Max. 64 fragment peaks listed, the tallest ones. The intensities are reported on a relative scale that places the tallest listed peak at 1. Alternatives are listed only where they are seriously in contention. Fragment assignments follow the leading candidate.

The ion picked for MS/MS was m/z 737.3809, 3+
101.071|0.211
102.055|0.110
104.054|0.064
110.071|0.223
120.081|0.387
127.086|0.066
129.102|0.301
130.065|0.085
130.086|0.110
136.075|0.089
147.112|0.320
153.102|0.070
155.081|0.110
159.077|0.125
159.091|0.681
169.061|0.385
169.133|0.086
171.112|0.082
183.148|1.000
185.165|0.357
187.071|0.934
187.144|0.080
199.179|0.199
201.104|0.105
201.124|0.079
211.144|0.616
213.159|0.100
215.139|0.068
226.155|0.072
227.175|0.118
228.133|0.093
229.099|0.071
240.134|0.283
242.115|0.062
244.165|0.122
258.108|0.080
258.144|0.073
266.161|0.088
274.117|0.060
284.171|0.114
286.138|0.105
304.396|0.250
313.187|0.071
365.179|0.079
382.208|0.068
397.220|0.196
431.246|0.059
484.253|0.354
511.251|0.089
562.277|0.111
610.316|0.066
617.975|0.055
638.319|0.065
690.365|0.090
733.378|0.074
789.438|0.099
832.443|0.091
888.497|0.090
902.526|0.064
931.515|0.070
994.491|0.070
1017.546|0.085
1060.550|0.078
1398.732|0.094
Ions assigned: 147.112 y1 +K; 284.171 y2 +H; 562.277 y4 +MF; 733.378 y5 +K[+43.0058]; 832.443 y6 +V; 931.515 y7 +V; 1060.550 y8 +E; 187.071 b2 +EG; 286.138 b3 +V; 129.102 y1-H2O; 130.086 y1-NH3; 266.161 y2-H2O; 169.061 b2-H2O; 365.179 b4-H2O; 102.055 a1; 159.077 a2; 258.144 a3; 382.208 PGVQ internal; 397.220 PLW internal; 484.253 PLWS internal; 511.251 PGVQE internal; 610.316 PGVQEV internal; 101.071 imm Q; 104.054 imm M; 110.071 imm H; 120.081 imm F; 159.091 imm W
Hits:
#1 EGVPLWSPGVQEVVK[+43.0058]MFHK | 0.90
Modifications: carbamylation on K15
Theoretical neutral mass: 2209.1354 Da
Matched intensity: 51%
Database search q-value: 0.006
Source protein: phosphoserine phosphatase (PCOR1329_LOCUS36583, A0ABN9T8E8)

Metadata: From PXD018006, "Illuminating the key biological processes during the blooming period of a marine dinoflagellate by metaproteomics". The sample was prepared from Prorocentrum donghaiense. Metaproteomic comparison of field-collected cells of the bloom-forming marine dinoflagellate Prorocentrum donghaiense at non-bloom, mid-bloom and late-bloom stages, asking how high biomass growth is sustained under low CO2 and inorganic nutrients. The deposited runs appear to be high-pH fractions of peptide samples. The sample: material: cells (field phytoplankton); setting: coastal sea, dinoflagellate bloom area; extract: tryptic peptides, high-pH reversed-phase fraction. Protein digestion was performed with trypsin. MS/MS on Q Exactive HF, fragmentation by HCD.